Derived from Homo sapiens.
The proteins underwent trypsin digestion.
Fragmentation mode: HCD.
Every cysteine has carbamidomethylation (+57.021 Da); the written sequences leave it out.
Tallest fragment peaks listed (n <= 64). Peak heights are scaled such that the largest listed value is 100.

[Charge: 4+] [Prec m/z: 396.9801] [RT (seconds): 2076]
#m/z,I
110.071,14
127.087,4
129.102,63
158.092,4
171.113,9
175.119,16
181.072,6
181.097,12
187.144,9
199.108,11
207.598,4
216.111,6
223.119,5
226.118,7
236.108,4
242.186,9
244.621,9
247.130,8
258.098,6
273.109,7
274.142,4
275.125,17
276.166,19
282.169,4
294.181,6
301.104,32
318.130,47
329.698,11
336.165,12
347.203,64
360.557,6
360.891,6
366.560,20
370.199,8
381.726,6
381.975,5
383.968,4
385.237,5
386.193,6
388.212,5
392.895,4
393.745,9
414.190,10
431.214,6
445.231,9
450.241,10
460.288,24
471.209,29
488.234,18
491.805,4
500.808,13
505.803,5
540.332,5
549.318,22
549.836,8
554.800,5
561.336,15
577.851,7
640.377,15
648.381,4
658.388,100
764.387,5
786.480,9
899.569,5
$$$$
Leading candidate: (+43.01)-HHLGPTLKPTLATR
Certainty: secure, 99%
Modifications: carbamylation on the N-terminus; Theoretical neutral mass: 1583.8896 Da; Matched intensity: 58%; Species: Homo sapiens; Residues the ladder does not order: none
Peak annotations: Imm-H 110.071, y1-NH3 158.092, int. LG 171.113, y1 175.119, b1 181.072, int. PT-H2O 181.097, int. PT 199.108, b3^2 216.111, int. LK 242.186, b4^2 244.621, y2 276.166, b2 318.130, y6^2 329.698, y3 347.203, y10^3 366.560, y7^2 393.745, b3 431.214, y4 460.288, b4 488.234, y9-H2O^2 491.805, y9^2 500.808, y10-H2O^2 540.332, b10-NH3^2 554.800, y5 561.336, y11^2 577.851, y6-H2O 640.377, y6 658.388, y7 786.480, y8 899.569